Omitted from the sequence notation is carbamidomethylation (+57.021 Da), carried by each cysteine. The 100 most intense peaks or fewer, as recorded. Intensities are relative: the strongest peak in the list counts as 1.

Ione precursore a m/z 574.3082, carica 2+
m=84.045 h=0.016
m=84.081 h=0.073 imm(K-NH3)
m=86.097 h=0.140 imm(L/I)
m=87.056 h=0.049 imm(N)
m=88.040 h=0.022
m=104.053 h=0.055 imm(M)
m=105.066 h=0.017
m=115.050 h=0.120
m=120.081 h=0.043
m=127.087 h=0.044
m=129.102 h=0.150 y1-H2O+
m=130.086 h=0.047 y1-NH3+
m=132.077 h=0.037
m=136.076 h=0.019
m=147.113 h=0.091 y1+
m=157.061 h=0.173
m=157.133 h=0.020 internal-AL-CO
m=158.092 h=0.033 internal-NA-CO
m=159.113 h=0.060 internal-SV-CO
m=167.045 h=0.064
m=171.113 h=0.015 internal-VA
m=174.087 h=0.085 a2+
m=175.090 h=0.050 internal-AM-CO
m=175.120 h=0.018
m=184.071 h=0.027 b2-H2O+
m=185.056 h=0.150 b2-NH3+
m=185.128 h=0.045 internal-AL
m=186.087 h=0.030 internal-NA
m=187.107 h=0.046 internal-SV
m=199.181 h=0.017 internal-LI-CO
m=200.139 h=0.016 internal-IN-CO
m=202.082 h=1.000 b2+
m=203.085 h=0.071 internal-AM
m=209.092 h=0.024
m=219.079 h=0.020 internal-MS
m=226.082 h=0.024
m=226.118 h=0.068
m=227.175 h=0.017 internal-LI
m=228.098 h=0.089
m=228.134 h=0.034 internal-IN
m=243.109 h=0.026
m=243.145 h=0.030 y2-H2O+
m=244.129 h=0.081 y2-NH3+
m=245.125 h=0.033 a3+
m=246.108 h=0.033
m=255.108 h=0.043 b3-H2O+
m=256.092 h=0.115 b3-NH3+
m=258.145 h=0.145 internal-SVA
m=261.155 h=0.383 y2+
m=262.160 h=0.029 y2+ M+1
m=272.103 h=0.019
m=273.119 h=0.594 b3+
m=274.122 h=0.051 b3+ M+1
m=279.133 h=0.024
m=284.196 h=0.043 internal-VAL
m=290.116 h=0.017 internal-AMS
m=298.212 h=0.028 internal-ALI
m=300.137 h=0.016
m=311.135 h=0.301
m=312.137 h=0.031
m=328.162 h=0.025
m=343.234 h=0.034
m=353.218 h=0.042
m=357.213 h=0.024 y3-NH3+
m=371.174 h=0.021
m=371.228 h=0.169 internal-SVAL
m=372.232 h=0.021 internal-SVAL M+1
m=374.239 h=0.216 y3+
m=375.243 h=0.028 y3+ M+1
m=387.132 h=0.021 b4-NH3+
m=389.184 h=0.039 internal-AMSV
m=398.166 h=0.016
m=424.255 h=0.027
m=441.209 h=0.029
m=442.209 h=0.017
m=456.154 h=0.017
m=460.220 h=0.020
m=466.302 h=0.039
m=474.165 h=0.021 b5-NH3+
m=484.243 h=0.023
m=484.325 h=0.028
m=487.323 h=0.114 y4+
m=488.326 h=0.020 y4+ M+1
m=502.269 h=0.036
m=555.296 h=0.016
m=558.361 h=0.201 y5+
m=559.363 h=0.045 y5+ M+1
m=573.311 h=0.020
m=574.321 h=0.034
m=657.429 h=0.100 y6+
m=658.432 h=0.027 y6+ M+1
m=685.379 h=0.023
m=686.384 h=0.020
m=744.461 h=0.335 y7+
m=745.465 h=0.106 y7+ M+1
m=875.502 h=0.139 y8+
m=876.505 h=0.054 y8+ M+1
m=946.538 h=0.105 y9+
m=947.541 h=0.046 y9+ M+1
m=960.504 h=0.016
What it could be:
* SNAMSVALINK: 0.99
Error: -4.2 ppm
Explained intensity: 77%
Cleavages seen: 9 of 10
Species: Segatella baroniae
Observed mass: 1146.602 Da

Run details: The sample under study is from Segatella baroniae B14. Experimental condition: strain: B14; material: cells; medium: M2-B. enzyme=trypsin. Measured on Q Exactive HF (HCD).